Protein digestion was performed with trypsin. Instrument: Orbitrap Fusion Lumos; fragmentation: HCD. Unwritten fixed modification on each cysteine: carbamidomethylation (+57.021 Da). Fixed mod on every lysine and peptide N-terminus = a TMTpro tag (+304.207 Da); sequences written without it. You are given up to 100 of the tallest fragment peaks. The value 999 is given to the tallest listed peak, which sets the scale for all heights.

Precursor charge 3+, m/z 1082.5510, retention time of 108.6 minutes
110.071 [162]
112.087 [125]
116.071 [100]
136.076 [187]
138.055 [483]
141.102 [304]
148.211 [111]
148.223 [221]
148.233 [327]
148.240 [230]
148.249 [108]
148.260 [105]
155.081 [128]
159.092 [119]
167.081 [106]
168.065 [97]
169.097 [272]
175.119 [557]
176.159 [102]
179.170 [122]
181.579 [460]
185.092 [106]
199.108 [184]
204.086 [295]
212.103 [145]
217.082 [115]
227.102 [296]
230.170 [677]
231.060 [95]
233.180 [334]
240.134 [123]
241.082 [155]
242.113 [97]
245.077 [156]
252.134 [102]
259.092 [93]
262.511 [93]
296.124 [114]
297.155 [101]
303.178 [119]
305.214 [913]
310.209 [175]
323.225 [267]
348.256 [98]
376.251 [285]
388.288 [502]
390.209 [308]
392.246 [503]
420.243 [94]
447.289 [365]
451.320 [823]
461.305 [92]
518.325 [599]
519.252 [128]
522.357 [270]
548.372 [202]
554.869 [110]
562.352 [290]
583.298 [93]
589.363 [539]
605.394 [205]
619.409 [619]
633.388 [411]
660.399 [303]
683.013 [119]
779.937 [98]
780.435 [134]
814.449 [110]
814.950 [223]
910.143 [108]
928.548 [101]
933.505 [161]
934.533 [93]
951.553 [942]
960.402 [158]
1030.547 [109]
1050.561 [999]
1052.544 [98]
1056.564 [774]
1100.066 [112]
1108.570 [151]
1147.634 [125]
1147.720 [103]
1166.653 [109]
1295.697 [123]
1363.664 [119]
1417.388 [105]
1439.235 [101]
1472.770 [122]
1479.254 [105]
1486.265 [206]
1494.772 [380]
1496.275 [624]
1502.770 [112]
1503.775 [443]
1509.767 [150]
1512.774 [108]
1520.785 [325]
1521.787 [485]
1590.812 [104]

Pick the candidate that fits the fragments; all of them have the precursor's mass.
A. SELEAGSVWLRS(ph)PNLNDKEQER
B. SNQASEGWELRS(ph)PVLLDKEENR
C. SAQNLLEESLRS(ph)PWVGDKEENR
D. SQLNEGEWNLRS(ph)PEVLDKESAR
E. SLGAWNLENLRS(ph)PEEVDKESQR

Best fit: E

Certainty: 99%
Fragment ions: y5 (951.553); whole tag (305.214); y1 (175.119); b1 (392.246); y10 13C (1521.787); b4 (633.388); y10 (1520.785); y3 (390.209); b3 (562.352); a4 (605.394); b6 (933.505); b11 2+ 13C (780.435); y4 (519.252); imm. R-NH3 (112.087); y7-H2O (1147.634); imm. W (159.092); y2 (303.178); y10-H2O (1502.770); b12-H3PO4 2+ (814.449); b11 2+ (779.937); y5-NH3 (934.533)